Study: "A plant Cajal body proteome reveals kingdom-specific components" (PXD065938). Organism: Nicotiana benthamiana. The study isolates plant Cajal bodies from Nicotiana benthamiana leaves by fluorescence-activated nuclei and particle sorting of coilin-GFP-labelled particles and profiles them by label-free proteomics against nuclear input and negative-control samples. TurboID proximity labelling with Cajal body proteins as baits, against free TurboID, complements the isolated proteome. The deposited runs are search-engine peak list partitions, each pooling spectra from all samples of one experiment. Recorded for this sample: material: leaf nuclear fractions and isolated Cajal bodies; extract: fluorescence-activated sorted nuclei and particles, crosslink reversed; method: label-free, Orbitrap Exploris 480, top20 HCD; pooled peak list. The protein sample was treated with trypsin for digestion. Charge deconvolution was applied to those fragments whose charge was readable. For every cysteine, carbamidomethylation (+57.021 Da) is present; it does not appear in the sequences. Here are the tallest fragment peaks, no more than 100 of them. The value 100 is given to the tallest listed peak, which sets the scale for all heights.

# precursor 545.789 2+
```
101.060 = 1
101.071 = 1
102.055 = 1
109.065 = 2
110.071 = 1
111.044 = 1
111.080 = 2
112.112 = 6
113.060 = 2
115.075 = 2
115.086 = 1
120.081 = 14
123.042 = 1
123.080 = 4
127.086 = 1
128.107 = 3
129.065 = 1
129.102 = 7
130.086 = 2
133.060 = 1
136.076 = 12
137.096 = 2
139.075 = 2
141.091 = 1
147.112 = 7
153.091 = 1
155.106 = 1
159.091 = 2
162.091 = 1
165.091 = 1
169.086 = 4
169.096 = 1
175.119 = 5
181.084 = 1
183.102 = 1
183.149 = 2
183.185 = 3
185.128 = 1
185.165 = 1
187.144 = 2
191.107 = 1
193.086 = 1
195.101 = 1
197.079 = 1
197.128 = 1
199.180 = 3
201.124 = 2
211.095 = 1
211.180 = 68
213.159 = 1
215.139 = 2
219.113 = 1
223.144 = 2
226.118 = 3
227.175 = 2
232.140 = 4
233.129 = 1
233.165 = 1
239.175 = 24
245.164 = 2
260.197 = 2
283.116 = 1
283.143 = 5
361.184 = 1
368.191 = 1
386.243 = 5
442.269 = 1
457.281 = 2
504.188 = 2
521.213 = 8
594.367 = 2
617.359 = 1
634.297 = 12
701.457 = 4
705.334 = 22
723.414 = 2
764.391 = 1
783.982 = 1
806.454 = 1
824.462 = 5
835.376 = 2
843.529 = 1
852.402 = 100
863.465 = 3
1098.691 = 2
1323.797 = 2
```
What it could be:
1. [Delta:H(2)C(2)]-LVFAICEGR 85%
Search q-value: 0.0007 | Source protein: Small ribosomal subunit protein uS2c (rps2, Q3C1H0)
Fragment ions: {"y7": 852.402, "a2": 211.180, "b2": 239.175, "y6": 705.334, "immonium F": 120.081, "y5": 634.297, "y4": 521.213, "a1": 112.112, "b3": 386.243, "y1": 175.119, "y2": 232.140, "b4": 457.281, "y7-NH3": 835.376, "y4-NH3": 504.188, "immonium E": 102.055, "AI internal": 185.128, "y3": 361.184, "FA internal": 219.113}